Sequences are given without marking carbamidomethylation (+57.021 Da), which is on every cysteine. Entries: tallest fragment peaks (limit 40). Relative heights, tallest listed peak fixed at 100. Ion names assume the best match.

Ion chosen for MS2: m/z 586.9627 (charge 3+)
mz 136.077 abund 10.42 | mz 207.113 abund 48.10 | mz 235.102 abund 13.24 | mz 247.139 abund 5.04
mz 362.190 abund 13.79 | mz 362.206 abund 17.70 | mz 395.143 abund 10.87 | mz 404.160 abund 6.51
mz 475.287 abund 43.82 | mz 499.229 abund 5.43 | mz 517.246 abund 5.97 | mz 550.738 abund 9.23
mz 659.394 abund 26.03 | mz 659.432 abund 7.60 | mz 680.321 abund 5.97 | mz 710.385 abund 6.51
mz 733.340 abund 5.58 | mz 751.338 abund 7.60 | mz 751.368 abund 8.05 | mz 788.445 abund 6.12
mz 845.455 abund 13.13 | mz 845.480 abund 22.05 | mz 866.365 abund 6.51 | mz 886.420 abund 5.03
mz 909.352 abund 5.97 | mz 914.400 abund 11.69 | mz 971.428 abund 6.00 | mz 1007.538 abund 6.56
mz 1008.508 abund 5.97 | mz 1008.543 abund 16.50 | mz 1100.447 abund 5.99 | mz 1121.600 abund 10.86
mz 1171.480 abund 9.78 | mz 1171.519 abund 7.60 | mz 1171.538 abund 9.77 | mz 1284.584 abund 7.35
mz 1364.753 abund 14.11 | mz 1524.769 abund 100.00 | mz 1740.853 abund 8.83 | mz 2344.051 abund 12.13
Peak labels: 136.077 Imm-Y; 207.113 a2; 362.206 y3; 395.143 b3; 404.160 int(CDK); 475.287 y4; 517.246 int(CDKL); 550.738 b9^2; 733.340 b6-H2O; 751.338 b6; 788.445 y7; 845.480 y8; 914.400 b7; 971.428 b8; 1008.543 y9; 1121.600 y10; 1171.519 b10; 1284.584 b11; 1364.753 y12; 1524.769 y13
Candidates, best first: {"SFCDKLYGEAILSQK": 0.99}
PTMs: only the fixed ones
Formula: C78H123N19O25S
Theoretical neutral mass: 1757.8658 Da
Mass error: +0.3 ppm
Matched intensity: 67%
Bonds covered: 10 of 14
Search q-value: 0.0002
Residues whose order the peaks leave open: S1-F2, D4-K5, S13-K15

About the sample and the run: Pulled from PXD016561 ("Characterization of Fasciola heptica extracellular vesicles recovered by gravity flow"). Derived from Fasciola hepatica. Experimental condition: material: extracellular vesicles from excretory-secretory products; time: adult stage, 5 h culture; extract: gravity flow dialysis isolation. For digestion, trypsin was used.